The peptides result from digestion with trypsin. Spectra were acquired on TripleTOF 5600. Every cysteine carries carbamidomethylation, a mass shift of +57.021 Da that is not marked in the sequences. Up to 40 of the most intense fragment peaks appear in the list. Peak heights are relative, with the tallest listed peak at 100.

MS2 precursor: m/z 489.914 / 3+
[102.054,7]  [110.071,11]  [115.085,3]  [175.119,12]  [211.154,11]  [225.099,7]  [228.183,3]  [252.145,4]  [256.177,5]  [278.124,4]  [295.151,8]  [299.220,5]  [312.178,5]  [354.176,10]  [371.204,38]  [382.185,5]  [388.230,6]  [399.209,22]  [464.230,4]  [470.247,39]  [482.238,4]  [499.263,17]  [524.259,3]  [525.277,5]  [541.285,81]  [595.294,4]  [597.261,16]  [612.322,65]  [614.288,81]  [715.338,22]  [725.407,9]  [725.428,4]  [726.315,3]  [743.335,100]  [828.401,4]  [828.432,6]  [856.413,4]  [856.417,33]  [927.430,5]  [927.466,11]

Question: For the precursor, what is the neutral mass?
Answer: Result 1466.720 Da; calc: (m/z − 1.00728) × 3.

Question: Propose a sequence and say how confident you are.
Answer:
1. RVDQDELAAASHR (secure)

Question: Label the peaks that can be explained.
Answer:
102.05 → E immonium
110.07 → H immonium
175.12 → y1
225.10 → internal-SH
228.18 → a2
256.18 → b2
295.15 → y2-NH3
312.18 → y2
354.18 → b3-NH3
371.20 → b3
382.19 → y3-NH3
399.21 → y3
464.23 → b8²⁺
470.25 → y4
482.24 → b4-NH3
499.26 → b4
524.26 → y5-NH3
541.29 → y5
595.29 → y6-NH3
597.26 → b5-NH3
612.32 → y6
614.29 → b5
715.34 → a6
725.41 → y7
743.34 → b6
856.42 → b7

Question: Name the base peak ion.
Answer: mz=743.335; ion=b6; description=the first 6 residues (RVDQDE), charge 1+

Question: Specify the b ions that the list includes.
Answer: b2, b3, b4, b5, b6, b7 and b8.

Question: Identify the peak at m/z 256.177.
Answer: m/z 256.177, ion b2, the first 2 residues (RV), charge 1+.

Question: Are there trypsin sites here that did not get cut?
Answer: It contains 1, located after R1.